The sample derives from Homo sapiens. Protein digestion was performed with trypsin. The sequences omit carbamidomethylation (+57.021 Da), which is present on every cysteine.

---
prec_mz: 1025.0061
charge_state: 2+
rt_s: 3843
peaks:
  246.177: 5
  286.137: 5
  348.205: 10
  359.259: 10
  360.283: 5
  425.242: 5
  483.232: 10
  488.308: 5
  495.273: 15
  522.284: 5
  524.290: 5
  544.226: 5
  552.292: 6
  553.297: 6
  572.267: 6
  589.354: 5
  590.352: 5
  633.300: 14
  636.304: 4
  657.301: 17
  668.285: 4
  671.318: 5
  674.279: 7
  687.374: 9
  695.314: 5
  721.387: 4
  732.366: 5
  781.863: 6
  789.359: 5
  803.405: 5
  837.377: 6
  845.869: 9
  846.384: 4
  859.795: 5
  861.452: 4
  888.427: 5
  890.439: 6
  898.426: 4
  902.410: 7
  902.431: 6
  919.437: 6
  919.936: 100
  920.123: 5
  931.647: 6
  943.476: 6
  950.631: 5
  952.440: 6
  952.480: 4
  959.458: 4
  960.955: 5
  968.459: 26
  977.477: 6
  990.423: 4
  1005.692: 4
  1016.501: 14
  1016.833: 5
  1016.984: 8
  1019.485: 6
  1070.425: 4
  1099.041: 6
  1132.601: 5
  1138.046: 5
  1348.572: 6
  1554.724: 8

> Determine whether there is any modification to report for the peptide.
None to report.

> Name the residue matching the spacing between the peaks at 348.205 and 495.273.
A difference of 147.068 is observed; it matches phenylalanine (F), residue mass 147.068.

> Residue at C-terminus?
K (lysine).

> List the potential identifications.
1. IPHFGYCDEIDLTELVK [0.99]

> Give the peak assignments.
246.177 y2, 348.205 b3, 359.259 y3, 488.308 y4, 495.273 b4, 552.292 b5, 589.354 y5, 674.279 b11^2, 845.869 b14^2, 902.410 b15^2, 919.936 y15^2, 959.458 y16-18^2, 968.459 y16^2, 990.423 b8, 1016.501 p-17^2, 1554.724 y13

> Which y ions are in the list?
y2, y3, y4, y5, y13, y15 and y16.

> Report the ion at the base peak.
The ion at m/z 919.936 is y15^2, corresponding to the last 15 residues (HFGYCDEIDLTELVK), charge 2+.